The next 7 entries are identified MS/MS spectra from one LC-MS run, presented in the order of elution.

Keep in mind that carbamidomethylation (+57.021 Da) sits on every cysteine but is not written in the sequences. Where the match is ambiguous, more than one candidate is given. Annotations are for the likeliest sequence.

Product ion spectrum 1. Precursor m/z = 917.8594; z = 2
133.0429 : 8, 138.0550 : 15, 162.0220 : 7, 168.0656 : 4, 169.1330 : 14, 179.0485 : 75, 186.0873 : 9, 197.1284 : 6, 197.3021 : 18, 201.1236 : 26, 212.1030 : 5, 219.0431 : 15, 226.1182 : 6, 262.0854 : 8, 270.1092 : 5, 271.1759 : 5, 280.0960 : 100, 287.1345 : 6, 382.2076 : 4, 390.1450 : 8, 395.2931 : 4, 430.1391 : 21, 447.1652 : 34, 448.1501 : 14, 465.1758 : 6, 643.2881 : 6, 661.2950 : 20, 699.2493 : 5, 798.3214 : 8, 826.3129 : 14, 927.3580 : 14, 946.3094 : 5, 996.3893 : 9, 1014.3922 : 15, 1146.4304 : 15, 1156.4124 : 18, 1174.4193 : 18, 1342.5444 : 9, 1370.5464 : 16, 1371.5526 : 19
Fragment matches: 179.0485 y(1), 280.0960 y(2), 465.1758 y(4), 661.2950 y(6), 826.3129 b(7), 927.3580 b(8), 1014.3922 b(9), 1174.4193 b(10), 1370.5464 b(12), 262.0854 y(2)-H2O, 390.1450 y(3)-H2O, 447.1652 y(4)-H2O, 448.1501 y(4)-NH3, 643.2881 y(6)-H2O, 1371.5526 y(12)-H2O, 996.3893 b(9)-H2O, 1156.4124 b(10)-H2O, 201.1236 a(2), 798.3214 a(7), 1146.4304 a(10), 1342.5444 a(12), 169.1330 int. PV-CO, 186.0873 int. GQ, 197.1284 int. PV, 287.1345 int. GQT, 382.2076 int. PVGQ, 133.0429 immonium C(cam)
Hits: {"DIGCDQHTSCPVGQTC": 0.90}
Bond coverage: 7 of 15
Cleavage: one end was not made by the enzyme

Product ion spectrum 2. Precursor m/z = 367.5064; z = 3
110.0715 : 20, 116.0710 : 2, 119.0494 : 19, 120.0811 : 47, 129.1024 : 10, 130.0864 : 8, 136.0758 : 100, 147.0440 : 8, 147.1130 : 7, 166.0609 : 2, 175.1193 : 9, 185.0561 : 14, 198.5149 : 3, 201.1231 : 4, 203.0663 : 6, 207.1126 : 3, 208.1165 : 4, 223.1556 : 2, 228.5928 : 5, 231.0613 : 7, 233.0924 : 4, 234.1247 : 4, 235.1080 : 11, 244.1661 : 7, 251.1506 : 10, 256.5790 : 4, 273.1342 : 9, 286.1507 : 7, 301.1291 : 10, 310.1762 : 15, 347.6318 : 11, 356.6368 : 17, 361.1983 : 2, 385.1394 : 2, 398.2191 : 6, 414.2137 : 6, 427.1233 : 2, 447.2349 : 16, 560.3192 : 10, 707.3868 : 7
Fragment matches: 147.1130 y(1), 310.1762 y(2), 447.2349 y(3), 560.3192 y(4), 707.3868 y(5), 129.1024 y(1)-H2O, 130.0864 y(1)-NH3, 203.0663 int. DD-CO, 223.1556 int. LH-CO, 231.0613 int. DD, 251.1506 int. LH, 273.1342 int. HY-CO, 301.1291 int. HY, 398.2191 int. FLH, 414.2137 int. LHY, 110.0715 immonium H, 120.0811 immonium F, 136.0758 immonium Y
Hits: {"YDDFLHYK": 0.99}
Bond coverage: 5 of 7
Cleavage: one end was not made by the enzyme

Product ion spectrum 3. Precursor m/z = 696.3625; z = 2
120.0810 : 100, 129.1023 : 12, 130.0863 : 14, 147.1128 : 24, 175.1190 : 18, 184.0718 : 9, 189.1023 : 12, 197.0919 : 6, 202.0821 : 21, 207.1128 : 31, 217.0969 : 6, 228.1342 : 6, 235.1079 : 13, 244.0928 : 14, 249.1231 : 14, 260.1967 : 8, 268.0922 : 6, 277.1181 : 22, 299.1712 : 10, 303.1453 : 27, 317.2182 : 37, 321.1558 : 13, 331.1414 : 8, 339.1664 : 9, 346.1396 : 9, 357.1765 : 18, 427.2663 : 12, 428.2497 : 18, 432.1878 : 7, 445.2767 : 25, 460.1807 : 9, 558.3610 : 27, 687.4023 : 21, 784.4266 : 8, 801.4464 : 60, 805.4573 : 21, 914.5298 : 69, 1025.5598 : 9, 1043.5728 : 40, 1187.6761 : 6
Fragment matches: 147.1128 y(1), 260.1967 y(2), 317.2182 y(3), 445.2767 y(4), 558.3610 y(5), 687.4023 y(6), 801.4464 y(7), 914.5298 y(8), 1043.5728 y(9), 202.0821 b(3), 129.1023 y(1)-H2O, 130.0863 y(1)-NH3, 427.2663 y(4)-H2O, 428.2497 y(4)-NH3, 784.4266 y(7)-NH3, 1025.5598 y(9)-H2O, 184.0718 b(3)-H2O, 331.1414 b(4)-H2O, 460.1807 b(5)-H2O, 207.1128 int. SF-CO, 217.0969 int. SF-H2O, 228.1342 int. LN, 235.1079 int. SF, 244.0928 int. NE, 249.1231 int. FQ[Deamidated]-CO, 277.1181 int. FQ[Deamidated], 299.1712 int. LQG, 357.1765 int. Q[Deamidated]LN, 120.0810 immonium F
Hits: {"GGSFQ[Deamidated]LNELQGLK": 0.99}
Bond coverage: 10 of 12

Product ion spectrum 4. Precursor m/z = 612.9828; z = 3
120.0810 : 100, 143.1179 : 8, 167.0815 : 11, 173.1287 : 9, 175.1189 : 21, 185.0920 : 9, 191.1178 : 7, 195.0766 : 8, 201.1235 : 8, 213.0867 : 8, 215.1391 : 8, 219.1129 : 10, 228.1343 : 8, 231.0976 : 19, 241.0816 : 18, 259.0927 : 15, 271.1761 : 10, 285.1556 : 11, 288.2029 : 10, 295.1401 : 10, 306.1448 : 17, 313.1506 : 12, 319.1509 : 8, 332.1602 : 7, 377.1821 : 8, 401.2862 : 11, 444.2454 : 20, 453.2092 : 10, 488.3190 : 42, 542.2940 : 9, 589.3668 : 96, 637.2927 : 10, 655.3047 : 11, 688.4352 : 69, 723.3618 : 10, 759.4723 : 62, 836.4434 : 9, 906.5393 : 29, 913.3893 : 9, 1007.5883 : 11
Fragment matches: 175.1189 y(1), 288.2029 y(2), 401.2862 y(3), 488.3190 y(4), 589.3668 y(5), 688.4352 y(6), 759.4723 y(7), 906.5393 y(8), 1007.5883 y(9), 259.0927 b(2), 271.1761 y(2)-NH3, 241.0816 b(2)-H2O, 913.3893 b(9)-H2O, 231.0976 a(2), 167.0815 int. PS-H2O, 173.1287 int. VT-CO, 185.0920 int. PS, 191.1178 int. FA-CO, 201.1235 int. VT, 219.1129 int. FA, 295.1401 int. PSQ-H2O, 313.1506 int. PSQ, 120.0810 immonium F
Hits: {"Q[Deamidated]EPSQGTTTFAVTSILR": 0.98}
Bond coverage: 10 of 16

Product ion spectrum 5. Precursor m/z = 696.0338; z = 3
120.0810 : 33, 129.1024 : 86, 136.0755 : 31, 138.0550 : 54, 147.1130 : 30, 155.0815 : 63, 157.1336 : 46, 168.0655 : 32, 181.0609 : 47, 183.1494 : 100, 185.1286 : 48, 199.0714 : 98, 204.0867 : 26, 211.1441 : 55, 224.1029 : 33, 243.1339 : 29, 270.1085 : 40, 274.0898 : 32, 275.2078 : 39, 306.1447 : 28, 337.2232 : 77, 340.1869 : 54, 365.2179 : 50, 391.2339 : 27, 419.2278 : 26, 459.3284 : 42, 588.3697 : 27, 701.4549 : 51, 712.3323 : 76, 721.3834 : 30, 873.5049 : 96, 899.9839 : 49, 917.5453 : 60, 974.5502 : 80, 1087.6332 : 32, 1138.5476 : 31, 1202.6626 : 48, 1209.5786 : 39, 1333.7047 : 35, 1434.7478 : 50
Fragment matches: 147.1130 y(1), 275.2078 y(2), 459.3284 y(4), 588.3697 y(5), 701.4549 y(6), 873.5049 y(8), 974.5502 y(9), 1087.6332 y(10), 1202.6626 y(11), 1333.7047 y(12), 1434.7478 y(13), 899.9839 y(17)²⁺, 129.1024 y(1)-H2O, 199.0714 b(2)-H2O, 270.1085 b(3)-H2O, 365.2179 int. PGPI
Hits: {"ESAPGPITMDLTGDLEALKK": 0.90}
Bond coverage: 12 of 19
Cleavage: one end was not made by the enzyme

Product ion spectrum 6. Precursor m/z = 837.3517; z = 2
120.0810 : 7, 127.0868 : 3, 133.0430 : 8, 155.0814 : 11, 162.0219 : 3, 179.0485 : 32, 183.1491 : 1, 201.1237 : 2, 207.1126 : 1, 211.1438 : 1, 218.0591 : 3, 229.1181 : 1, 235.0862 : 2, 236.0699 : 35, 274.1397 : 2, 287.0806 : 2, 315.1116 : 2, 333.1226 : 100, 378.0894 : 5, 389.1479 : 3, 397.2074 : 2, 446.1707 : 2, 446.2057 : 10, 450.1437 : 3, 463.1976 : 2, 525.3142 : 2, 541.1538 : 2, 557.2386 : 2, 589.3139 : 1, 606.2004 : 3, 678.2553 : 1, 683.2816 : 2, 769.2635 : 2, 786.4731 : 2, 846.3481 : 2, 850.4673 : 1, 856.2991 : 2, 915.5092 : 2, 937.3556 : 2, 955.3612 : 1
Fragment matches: 179.0485 y(1), 236.0699 y(2), 333.1226 y(3), 446.2057 y(4), 229.1181 b(2), 389.1479 b(3), 446.1707 b(4), 606.2004 b(5), 769.2635 b(6), 856.2991 b(7), 955.3612 b(8), 218.0591 y(2)-H2O, 315.1116 y(3)-H2O, 937.3556 b(8)-H2O, 201.1237 a(2), 127.0868 int. PG-CO, 155.0814 int. PG, 183.1491 int. LP-CO, 211.1438 int. LP, 274.1397 int. SVS, 378.0894 int. CGC, 541.1538 int. CGCY, 133.0430 immonium C(cam)
Hits: {"DLCGCYSVSSVLPGC": 0.99}
Bond coverage: 11 of 14
Cleavage: one end was not made by the enzyme

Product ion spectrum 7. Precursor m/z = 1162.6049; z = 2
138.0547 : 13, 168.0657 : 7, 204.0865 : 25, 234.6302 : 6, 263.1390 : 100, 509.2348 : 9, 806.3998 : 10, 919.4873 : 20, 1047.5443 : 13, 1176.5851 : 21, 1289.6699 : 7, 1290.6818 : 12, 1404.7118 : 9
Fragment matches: 263.1390 y(2), 509.2348 b(4), 806.3998 b(7), 919.4873 b(8), 1047.5443 b(9), 1176.5851 b(10), 1289.6699 b(11)
Hits: {"HLEEPLSLQELDTSSGVLLPF": 0.90}
Bond coverage: 7 of 20
Cleavage: one end was not made by the enzyme

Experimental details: Source species: Homo sapiens. The study asks whether elexacaftor/tezacaftor/ivacaftor (ETI) modulator therapy shifts the cystic fibrosis sputum proteome toward health. Sputum from people with cystic fibrosis was sampled before and after starting ETI and compared with sputum from healthy volunteers and with repeat samples from patients not eligible for ETI, using label-free proteomics. Cleavage enzyme: trypsin. Analysis was carried out on Q Exactive HF.